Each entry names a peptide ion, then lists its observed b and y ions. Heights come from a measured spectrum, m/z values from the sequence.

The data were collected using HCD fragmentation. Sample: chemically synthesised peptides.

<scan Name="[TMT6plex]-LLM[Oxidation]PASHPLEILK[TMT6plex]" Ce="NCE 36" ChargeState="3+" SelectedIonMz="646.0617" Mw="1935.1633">
<mz>245.184 343.254 376.276 456.338 471.315 489.360 498.281 539.845 546.807 583.361 602.444 603.374 667.406 667.871 700.427 724.413 731.486 771.464 797.465 844.570 858.496 941.623 995.555 1078.682 1165.714 1333.804</mz>
<intensity>0.02 0.23 0.67 0.29 0.26 0.78 0.18 0.07 0.03 0.02 0.54 0.45 0.07 0.16 0.01 0.03 0.69 0.21 0.09 0.30 0.35 1.00 0.12 0.02 0.02 0.02</intensity>
<annotation>"y2^2" "b1" "y1" "b2" "y6^2" "y2" "b7^2" "y7^2" "b8^2" "y8^2" "y3" "b3" "y10^2" "b10^2" "b4" "b11^2" "y4" "b5" "y12^2" "y5" "b6" "y6" "b7" "y7" "y8" "y10"</annotation>
</scan>

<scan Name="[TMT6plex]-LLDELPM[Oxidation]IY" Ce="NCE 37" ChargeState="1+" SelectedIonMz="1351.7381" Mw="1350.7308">
<mz>295.165 343.254 456.338 539.253 571.365 700.408 813.492 910.545 1057.580</mz>
<intensity>0.01 0.23 0.13 0.03 0.88 1.00 0.31 0.06 0.01</intensity>
<annotation>"y2" "b1" "b2" "y4" "b3" "b4" "b5" "b6" "b7"</annotation>
</scan>

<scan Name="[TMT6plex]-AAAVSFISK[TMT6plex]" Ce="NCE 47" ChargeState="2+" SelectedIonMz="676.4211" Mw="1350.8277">
<mz>301.207 372.244 376.276 443.282 463.308 542.350 576.392 629.382 723.460 776.450 810.492 889.534 909.561 980.598 1051.635</mz>
<intensity>0.94 1.00 0.26 0.97 0.35 0.33 0.10 0.32 0.05 0.07 0.08 0.02 0.03 0.01 0.01</intensity>
<annotation>"b1" "b2" "y1" "b3" "y2" "b4" "y3" "b5" "y4" "b6" "y5" "b7" "y6" "y7" "y8"</annotation>
</scan>

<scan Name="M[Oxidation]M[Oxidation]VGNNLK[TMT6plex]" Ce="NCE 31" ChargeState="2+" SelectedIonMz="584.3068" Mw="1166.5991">
<mz>295.078 376.276 394.146 437.271 451.168 489.360 565.211 603.403 717.446 774.467 873.536</mz>
<intensity>0.63 0.51 0.17 0.03 0.03 0.29 0.03 0.27 0.23 1.00 0.64</intensity>
<annotation>"b2" "y1" "b3" "y6^2" "b4" "y2" "b5" "y3" "y4" "y5" "y6"</annotation>
</scan>

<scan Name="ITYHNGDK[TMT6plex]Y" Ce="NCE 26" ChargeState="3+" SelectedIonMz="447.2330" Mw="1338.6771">
<mz>182.081 215.139 481.748 539.339 563.280 579.809 613.804 654.366 711.387 825.430 962.489</mz>
<intensity>0.17 0.07 0.70 0.17 0.41 0.17 1.00 0.05 0.24 0.48 0.05</intensity>
<annotation>"y1" "b2" "y6^2" "y2" "y7^2" "b8^2" "y8^2" "y3" "y4" "y5" "y6"</annotation>
</scan>

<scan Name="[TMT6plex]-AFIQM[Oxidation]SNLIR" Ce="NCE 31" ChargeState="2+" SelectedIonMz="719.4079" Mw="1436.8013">
<mz>175.119 301.207 448.276 515.330 561.360 602.362 689.418</mz>
<intensity>1.00 0.75 0.62 0.25 0.62 0.25 0.50</intensity>
<annotation>"y1" "b1" "b2" "y4" "b3" "y5" "b4"</annotation>
</scan>

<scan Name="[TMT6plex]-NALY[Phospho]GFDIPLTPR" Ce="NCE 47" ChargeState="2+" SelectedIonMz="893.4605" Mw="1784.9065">
<mz>175.119 272.172 344.213 373.219 415.250 486.303 528.334 583.356 696.440 771.364 828.385 975.454 1090.481</mz>
<intensity>0.39 0.51 1.00 0.06 0.67 0.03 0.45 0.22 0.41 0.10 0.09 0.03 0.16</intensity>
<annotation>"y1" "y2" "b1" "y3" "b2" "y4" "b3" "y5" "y6" "b4" "b5" "b6" "b7"</annotation>
</scan>

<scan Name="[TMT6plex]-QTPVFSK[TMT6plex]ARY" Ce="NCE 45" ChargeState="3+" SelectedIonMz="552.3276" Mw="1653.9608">
<mz>120.081 182.081 338.182 358.229 409.219 459.276 550.327 598.853 623.882 649.377 655.398 802.466 853.509 889.498 1000.578 1099.646 1196.699 1297.747</mz>
<intensity>0.35 0.04 0.06 0.62 0.06 1.00 0.03 0.15 0.06 0.06 0.27 0.10 0.07 0.03 0.08 0.05 0.11 0.03</intensity>
<annotation>"immonium F" "y1" "y2" "b1" "y3" "b2" "y7^2" "y8^2" "b7^2" "y9^2" "b4" "b5" "y5" "b6" "y6" "y7" "y8" "y9"</annotation>
</scan>

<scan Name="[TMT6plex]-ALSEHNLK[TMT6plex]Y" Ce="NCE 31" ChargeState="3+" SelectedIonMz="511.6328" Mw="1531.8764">
<mz>182.081 301.207 384.216 414.291 441.238 452.266 497.780 501.323 539.339 630.366 652.423 766.466 881.468 903.525 994.552</mz>
<intensity>0.02 0.03 0.52 0.08 0.70 0.14 0.12 0.15 0.52 1.00 0.43 0.54 0.02 0.02 0.01</intensity>
<annotation>"y1" "b1" "b5^2" "b2" "b6^2" "y5^2" "b7^2" "b3" "y2" "b4" "y3" "y4" "b6" "y5" "b7"</annotation>
</scan>

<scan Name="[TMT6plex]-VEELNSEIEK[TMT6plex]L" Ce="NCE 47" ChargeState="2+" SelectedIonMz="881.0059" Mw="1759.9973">
<mz>329.239 458.281 489.360 587.324 618.402 700.408 731.486 814.451 815.459 860.529 901.483 947.561 1030.525 1061.604 1143.609 1174.688 1272.652</mz>
<intensity>1.00 0.97 0.37 0.90 0.20 0.25 0.10 0.26 0.07 0.03 0.13 0.04 0.17 0.03 0.03 0.01 0.03</intensity>
<annotation>"b1" "b2" "y2" "b3" "y3" "b4" "y4" "b5" "b10^2" "y5" "b6" "y6" "b7" "y7" "b8" "y8" "b9"</annotation>
</scan>

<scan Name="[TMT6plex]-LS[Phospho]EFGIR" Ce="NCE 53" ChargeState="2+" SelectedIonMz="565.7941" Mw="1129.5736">
<mz>175.119 288.203 343.254 345.224 492.293 621.336</mz>
<intensity>1.00 0.07 0.27 0.09 0.29 0.04</intensity>
<annotation>"y1" "y2" "b1" "y3" "y4" "y5"</annotation>
</scan>

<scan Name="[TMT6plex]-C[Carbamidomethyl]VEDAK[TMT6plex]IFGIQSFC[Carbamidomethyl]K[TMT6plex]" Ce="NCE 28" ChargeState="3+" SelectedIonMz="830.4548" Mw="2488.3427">
<mz>376.276 390.201 489.269 536.306 581.321 618.312 637.863 683.375 711.397 733.339 739.908 770.407 796.450 860.479 879.013 898.465 903.995 936.526 977.529 1001.048 1057.544 1068.571 1215.639</mz>
<intensity>0.40 0.20 0.07 0.20 0.33 0.07 0.67 0.20 0.40 0.73 0.40 0.33 0.60 0.47 1.00 0.33 0.13 0.13 0.07 0.13 0.07 0.20 0.13</intensity>
<annotation>"y1" "b1" "b2" "y2" "b6^2" "b3" "b7^2" "y3" "b8^2" "b4" "b9^2" "y4" "b10^2" "b11^2" "y11^2" "y5" "b12^2" "y12^2" "b13^2" "y13^2" "b14^2" "y7" "y8"</annotation>
</scan>

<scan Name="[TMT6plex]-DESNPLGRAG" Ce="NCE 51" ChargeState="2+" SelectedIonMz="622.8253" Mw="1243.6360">
<mz>147.076 303.178 345.197 360.199 474.240 561.272 570.336 675.315 771.411 900.453</mz>
<intensity>0.09 0.05 0.43 0.09 0.46 0.46 0.13 1.00 0.06 0.09</intensity>
<annotation>"y2" "y3" "b1" "y4" "b2" "b3" "y6" "b4" "y8" "y9"</annotation>
</scan>

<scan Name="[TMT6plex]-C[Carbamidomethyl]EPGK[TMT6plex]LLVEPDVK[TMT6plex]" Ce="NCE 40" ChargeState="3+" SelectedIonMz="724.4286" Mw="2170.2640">
<mz>376.276 390.201 475.344 515.791 519.243 572.333 590.371 628.875 678.410 687.424 742.931 816.466 827.021 848.971 915.535 1028.619 1030.576 1256.744</mz>
<intensity>0.90 0.38 0.98 0.32 0.56 0.44 0.14 0.62 0.37 1.00 0.25 0.22 0.18 0.14 0.16 0.15 0.10 0.10</intensity>
<annotation>"y1" "b1" "y2" "b5^2" "b2" "b6^2" "y3" "b7^2" "b8^2" "y4" "b9^2" "y5" "y11^2" "b11^2" "y6" "y7" "b5" "b7"</annotation>
</scan>